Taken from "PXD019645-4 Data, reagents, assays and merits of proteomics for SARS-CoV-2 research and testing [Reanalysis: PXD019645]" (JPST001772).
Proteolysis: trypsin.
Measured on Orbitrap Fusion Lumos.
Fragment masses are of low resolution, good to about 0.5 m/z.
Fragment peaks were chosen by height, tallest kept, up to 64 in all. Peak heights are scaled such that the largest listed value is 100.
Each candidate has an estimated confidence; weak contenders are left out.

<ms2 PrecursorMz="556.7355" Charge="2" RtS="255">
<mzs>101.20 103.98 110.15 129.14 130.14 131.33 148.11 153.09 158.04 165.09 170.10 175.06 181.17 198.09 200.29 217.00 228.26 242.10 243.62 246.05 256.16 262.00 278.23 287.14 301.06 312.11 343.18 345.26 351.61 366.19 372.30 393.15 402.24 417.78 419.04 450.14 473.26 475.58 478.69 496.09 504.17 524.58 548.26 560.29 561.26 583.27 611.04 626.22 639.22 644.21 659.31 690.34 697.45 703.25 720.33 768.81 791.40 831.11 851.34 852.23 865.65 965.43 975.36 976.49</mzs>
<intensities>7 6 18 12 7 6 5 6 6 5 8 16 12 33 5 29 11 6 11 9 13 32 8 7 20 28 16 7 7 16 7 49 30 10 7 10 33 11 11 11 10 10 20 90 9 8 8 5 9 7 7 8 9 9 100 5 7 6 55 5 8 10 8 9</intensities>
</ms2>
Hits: {"M(ox)NMC(cam)SAGVAR": 0.99}
PTMs: oxidation on M1 and carbamidomethylation on C4
Elemental formula: C41H73N15O15S3
Monoisotopic mass: 1111.4573 Da
Intensity explained: 49%
Cleavages seen: 9 of 9
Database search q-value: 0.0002
Peaks accounted for: 103.98 [M immonium] | 158.04 [y1-NH3] | 175.06 [y1] | 246.05 [y2] | 262.00 [b2] | 345.26 [y3] | 351.61 [y7-H2O 2+] | 393.15 [b3] | 402.24 [y4] | 473.26 [y5] | 560.29 [y6] | 561.26 [y6 iso1] | 703.25 [y7-NH3] | 720.33 [y7] | 851.34 [y8] | 852.23 [y8 iso1] | 965.43 [y9]